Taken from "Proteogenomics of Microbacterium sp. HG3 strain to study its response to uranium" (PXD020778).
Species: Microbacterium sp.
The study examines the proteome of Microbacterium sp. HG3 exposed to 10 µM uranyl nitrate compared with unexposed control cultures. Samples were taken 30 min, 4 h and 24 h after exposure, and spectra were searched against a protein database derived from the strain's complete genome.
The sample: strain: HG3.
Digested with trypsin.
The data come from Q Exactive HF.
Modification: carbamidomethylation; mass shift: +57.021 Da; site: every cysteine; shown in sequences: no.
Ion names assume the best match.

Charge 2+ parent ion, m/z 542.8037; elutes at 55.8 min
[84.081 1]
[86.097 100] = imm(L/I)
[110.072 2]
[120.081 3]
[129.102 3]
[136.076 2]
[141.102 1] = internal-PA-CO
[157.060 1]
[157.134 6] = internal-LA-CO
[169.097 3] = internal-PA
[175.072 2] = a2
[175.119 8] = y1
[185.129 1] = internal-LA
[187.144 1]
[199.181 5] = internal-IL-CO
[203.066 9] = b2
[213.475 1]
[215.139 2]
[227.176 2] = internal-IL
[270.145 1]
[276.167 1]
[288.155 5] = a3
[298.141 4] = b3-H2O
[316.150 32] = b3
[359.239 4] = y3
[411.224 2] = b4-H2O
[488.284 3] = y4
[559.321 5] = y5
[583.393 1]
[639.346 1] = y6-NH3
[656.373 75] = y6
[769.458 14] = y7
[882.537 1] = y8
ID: SDILPAELAR (confidence 99%)
Chemical formula: C47H81N13O16 | Theoretical neutral mass: 1083.5924 Da | Mass error: +0.4 ppm | Share of listed intensity explained: 93%